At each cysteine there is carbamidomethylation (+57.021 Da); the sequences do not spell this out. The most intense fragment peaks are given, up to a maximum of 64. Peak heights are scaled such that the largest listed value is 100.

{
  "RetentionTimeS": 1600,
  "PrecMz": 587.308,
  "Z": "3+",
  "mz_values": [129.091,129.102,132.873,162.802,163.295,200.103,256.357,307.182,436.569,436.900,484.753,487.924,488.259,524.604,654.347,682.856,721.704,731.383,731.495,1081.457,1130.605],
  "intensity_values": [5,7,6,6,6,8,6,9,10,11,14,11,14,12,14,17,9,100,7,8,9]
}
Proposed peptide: VAQPGPLEPEEPRAGGR
P(correct): 90%
Modified residues: none | Backbone bonds with an ion: 5 of 16 | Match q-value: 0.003 | Protein's organism: Homo sapiens | Observed mass: 1758.902 Da | Order taken from the database: V1-Q3, P6-E8, P9-E11, P12-R17
Peak labels: 307.182 (y6++), 484.753 (y9++), 654.347 (y12++), 682.856 (y13++), 731.383 (y14++), 487.924 (y14+++), 200.103 (int AQ), 488.259 (y14+++ isotope)

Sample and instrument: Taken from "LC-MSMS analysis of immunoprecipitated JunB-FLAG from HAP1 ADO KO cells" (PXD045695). Organism: Homo sapiens. Sample conditions: strain: HAP1; material: cells; genotype: ADO knockout, transfected with JUNB-FLAG plasmid; health: chronic myelogenous leukemia derived cell line; treatment: non-targeting control siRNA; dose: 25 nM siRNA; medium: IMDM; extract: JUNB-FLAG immunoprecipitation (Flag-Trap), Arg-C digest. Which instrument and fragmentation? Orbitrap Eclipse and HCD.